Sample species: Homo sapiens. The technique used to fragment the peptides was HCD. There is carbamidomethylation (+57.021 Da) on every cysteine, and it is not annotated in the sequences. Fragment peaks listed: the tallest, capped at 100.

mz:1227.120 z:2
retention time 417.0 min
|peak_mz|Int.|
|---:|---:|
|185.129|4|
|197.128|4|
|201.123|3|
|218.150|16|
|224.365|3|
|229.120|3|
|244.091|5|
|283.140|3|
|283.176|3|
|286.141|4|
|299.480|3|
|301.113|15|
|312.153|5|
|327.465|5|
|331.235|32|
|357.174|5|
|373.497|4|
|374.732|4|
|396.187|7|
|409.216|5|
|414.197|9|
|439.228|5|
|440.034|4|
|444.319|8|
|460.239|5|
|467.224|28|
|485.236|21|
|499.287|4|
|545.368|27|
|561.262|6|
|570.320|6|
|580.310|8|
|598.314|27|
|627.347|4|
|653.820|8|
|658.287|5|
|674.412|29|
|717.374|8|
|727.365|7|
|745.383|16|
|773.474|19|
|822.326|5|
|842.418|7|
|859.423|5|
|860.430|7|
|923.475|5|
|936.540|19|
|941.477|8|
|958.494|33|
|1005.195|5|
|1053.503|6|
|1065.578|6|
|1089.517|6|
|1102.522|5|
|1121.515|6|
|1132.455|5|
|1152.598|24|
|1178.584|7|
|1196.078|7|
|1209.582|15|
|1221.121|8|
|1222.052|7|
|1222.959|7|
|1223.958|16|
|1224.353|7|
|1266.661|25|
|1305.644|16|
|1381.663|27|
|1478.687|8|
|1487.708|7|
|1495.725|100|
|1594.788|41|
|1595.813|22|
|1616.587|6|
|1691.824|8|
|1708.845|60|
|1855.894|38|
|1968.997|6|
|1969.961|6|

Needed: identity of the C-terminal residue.
Lysine (K)

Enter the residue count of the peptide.
Its length is 23 residues.

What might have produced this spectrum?
ALGAGDLFNVNDNSEYVETIIAK
Reliability: very high, 99%

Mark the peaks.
{"218.15": "y2", "331.24": "y3", "444.32": "y4", "545.37": "y5", "674.41": "y6", "773.47": "y7", "936.54": "y8", "1065.58": "y9", "1152.60": "y10", "1266.66": "y11", "1381.66": "y12", "1495.73": "y13", "1594.79": "y14", "1708.85": "y15", "1855.89": "y16", "1969.00": "y17", "185.13": "b2", "485.24": "b6", "598.31": "b7", "745.38": "b8", "859.42": "b9", "958.49": "b10", "201.12": "y2-NH3", "1478.69": "y13-NH3", "1691.82": "y15-NH3", "467.22": "b6-H2O", "580.31": "b7-H2O", "727.37": "b8-H2O", "842.42": "b9-NH3", "941.48": "b10-NH3", "570.32": "a7", "229.12": "int. DL", "244.09": "int. AGD", "286.14": "int. GDL", "301.11": "int. GAGD", "357.17": "int. AGDL"}

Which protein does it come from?
26S proteasome non-ATPase regulatory subunit 1 (PSMD1, Q99460), residues 81 to 103.

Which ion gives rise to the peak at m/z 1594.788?
m/z 1594.788 is identified as y14, representing the last 14 residues (VNDNSEYVETIIAK), charge 1+.